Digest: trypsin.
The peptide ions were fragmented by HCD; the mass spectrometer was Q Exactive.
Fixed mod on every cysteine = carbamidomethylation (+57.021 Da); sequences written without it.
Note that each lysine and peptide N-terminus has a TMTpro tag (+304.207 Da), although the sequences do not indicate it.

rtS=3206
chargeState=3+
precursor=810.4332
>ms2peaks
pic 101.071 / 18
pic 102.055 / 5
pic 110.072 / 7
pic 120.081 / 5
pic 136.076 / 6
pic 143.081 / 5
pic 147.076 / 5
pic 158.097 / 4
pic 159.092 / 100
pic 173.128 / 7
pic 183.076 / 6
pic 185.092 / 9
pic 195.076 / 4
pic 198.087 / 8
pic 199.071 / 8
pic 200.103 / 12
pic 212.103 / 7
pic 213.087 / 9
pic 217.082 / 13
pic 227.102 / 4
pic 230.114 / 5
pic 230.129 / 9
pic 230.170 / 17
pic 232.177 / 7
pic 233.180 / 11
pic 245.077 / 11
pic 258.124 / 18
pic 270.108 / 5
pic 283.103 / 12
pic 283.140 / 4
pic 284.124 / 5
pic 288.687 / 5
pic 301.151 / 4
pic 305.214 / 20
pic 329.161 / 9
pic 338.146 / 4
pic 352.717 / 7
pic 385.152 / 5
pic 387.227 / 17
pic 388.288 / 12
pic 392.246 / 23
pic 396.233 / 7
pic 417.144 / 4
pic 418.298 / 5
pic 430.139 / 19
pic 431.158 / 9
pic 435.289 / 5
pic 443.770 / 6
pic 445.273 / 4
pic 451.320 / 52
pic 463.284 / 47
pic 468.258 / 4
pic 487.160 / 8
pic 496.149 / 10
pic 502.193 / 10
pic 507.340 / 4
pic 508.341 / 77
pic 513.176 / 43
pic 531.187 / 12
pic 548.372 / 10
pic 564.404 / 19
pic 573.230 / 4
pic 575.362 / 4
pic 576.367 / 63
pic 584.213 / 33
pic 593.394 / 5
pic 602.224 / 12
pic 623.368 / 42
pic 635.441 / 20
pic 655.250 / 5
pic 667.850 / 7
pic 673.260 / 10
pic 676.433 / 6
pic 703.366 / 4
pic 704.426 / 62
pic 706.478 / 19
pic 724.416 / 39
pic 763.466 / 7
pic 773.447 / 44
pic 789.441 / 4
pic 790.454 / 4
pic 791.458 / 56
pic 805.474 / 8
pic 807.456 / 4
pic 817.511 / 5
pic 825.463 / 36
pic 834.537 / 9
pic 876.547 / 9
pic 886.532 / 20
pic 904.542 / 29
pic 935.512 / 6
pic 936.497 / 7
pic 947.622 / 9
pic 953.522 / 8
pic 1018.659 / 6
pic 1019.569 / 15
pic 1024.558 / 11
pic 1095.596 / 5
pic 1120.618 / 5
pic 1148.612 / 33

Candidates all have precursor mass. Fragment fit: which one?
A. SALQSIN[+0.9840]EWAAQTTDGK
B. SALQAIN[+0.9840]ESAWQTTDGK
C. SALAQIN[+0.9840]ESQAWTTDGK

SALQSIN[+0.9840]EWAAQTTDGK, choice A. b and y ions with a match: 16 for A, 10 for B and 8 for C.

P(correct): 99%
Identified fragments:
101.071: imm(Q)
102.055: imm(E)
143.081: AA internal
159.092: imm(W)
199.071: TD-H2O internal
200.103: AQ internal
212.103: QT-H2O internal
217.082: TD internal
230.114: QT internal
230.129: WA-CO internal
245.077: N[+0.9840]E internal
258.124: WA internal
283.140: AQT-H2O internal
301.151: AQT internal
305.214: tag ion
329.161: WAA internal
392.246: b1
431.158: N[+0.9840]EW internal
435.289: a2
445.273: b2-H2O
451.320: y1
463.284: b2
468.258: y6-H2O(2+)
502.193: N[+0.9840]EWA internal
508.341: y2
548.372: a3
576.367: b3
623.368: y3
676.433: a4
704.426: b4
724.416: y4
763.466: a5
773.447: b5-H2O
791.458: b5
807.456: y5-H2O
825.463: y5
876.547: a6
886.532: b6-H2O
904.542: b6
935.512: y6-H2O
936.497: y6-NH3
953.522: y6
1019.569: b7
1024.558: y7
1095.596: y8
1120.618: a8
1148.612: b8